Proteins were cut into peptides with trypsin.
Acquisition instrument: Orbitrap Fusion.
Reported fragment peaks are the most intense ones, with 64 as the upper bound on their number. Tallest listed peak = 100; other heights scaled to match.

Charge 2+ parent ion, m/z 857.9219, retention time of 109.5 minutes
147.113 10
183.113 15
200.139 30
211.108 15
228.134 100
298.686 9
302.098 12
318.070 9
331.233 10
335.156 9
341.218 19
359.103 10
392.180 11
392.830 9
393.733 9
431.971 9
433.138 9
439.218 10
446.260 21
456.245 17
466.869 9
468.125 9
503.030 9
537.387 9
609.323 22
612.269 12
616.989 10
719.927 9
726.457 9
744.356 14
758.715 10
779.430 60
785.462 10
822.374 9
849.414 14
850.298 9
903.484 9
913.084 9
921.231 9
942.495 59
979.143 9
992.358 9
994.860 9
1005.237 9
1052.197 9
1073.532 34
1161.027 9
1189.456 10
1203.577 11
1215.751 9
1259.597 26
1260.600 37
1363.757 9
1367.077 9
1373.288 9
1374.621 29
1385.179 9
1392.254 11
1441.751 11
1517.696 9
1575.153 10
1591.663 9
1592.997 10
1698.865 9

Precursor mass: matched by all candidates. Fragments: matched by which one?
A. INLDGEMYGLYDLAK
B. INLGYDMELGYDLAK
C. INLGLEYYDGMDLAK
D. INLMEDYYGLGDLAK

INLDGEMYGLYDLAK, option A. Totals of matched b and y ions: 13 for A, 9 for B, 7 for C and 7 for D.

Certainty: 99%
Ion assignments: 147.11 y1, 200.14 a2, 211.11 b2-NH3, 228.13 b2, 302.10 int(DGE), 331.23 y3, 341.22 b3, 392.18 int(LYD), 433.14 int(DGEM), 439.22 b4-NH3, 446.26 y4, 456.25 b4, 609.32 y5, 744.36 y13^2+, 779.43 y7, 849.41 precursor-NH3^2+, 942.50 y8, 1073.53 y9, 1259.60 y11, 1260.60 y11 M+1, 1374.62 y12